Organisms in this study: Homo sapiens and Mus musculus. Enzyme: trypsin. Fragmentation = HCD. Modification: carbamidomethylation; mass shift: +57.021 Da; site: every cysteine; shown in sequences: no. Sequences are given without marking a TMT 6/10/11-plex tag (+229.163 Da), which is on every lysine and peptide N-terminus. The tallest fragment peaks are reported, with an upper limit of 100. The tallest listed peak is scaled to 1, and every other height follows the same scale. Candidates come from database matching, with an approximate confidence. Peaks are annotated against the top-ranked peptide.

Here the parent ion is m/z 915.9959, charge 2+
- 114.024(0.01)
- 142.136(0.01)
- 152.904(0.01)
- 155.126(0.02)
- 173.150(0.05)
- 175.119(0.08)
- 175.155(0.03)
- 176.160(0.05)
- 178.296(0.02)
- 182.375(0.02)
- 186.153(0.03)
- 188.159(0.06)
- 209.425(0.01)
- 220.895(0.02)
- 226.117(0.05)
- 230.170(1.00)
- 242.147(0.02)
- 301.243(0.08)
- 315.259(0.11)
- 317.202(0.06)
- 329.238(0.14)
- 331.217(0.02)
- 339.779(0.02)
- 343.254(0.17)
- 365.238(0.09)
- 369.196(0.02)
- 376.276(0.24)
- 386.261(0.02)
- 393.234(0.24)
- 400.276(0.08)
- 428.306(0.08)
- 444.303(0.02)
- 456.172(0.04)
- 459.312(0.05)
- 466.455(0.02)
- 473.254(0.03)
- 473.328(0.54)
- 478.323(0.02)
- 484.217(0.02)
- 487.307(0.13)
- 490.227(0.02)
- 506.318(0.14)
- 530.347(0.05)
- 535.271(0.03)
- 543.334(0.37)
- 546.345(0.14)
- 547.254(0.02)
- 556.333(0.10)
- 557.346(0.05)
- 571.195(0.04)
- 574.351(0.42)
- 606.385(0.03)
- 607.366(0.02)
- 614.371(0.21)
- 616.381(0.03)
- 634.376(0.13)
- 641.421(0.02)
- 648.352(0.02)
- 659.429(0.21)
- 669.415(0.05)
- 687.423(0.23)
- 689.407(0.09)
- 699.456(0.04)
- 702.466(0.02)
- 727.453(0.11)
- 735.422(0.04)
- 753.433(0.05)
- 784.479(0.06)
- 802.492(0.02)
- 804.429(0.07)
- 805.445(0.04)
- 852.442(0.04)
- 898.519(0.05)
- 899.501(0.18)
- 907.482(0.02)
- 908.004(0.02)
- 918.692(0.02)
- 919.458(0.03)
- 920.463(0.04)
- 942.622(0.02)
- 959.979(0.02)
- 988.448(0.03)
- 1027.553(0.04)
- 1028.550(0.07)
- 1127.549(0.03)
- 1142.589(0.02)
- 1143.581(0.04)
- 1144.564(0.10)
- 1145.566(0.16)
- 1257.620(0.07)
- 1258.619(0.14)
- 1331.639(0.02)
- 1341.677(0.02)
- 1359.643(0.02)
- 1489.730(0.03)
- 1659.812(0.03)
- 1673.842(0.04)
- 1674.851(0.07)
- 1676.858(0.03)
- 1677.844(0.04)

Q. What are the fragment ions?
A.
376.28,y1 +K
473.33,y2 +P
689.41,y4 +DT
804.43,y5 +D
919.46,y6 +D
1144.56,y8 +PQ
343.25,b1 +L
400.28,b2 +G
487.31,b3 +S
687.42,b5 +SL
784.48,b6 +P
1027.55,b8 +QD
1142.59,b9 +D
1257.62,b10 +D
557.35,y3-NH3
1127.55,y8-NH3
556.33,b4-H2O
669.42,b5-H2O
315.26,a1
459.31,a3
659.43,a5
907.48,precursor-NH3++
456.17,int PQDD
571.20,int PQDDD
230.17,cleaved tag

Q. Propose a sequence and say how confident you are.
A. LGSSLPQDDDTPK
Probability correct: 99%

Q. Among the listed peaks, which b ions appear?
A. b1, b2, b3, b5, b6, b8, b9 and b10.

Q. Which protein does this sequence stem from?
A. Transforming acidic coiled-coil-containing protein 2 (Tacc2, Q9JJG0, Mus musculus), residues 733 to 745.

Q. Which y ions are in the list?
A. y1, y2, y4, y5, y6 and y8.